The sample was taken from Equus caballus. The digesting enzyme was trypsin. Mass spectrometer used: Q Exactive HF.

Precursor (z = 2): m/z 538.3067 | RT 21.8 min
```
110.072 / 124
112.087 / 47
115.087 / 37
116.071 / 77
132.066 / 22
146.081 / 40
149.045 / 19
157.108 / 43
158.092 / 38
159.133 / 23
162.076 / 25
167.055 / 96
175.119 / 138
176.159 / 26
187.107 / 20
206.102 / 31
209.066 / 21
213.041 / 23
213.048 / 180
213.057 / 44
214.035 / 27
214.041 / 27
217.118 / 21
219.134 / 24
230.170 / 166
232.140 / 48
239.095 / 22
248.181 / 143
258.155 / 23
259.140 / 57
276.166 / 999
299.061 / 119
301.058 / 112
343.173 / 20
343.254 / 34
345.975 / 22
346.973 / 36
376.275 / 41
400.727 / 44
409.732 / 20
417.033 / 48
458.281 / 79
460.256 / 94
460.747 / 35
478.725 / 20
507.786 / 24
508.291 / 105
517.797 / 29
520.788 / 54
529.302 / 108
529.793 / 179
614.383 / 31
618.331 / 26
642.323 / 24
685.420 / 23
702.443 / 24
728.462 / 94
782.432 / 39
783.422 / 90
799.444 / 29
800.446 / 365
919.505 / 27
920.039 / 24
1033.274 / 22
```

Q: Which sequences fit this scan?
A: {"[TMT6plex]-IDRADTR": "99%"}

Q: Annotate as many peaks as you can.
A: 112.087 -> Imm-R-NH3; 157.108 -> y1-H2O; 158.092 -> y1-NH3; 175.119 -> y1; 230.170 -> intact tag; 258.155 -> y2-H2O; 259.140 -> y2-NH3; 276.166 -> y2; 343.173 -> int DRA; 343.254 -> b1; 400.727 -> b5++; 458.281 -> b2; 529.302 -> p-H2O++; 529.793 -> p-NH3++; 614.383 -> b3; 618.331 -> y5; 685.420 -> b4; 782.432 -> b5-H2O; 783.422 -> b5-NH3; 800.446 -> b5

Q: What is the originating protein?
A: PDZ and LIM domain protein 3 (PDLIM3, A0A3Q2I6V4), residues 80 to 86.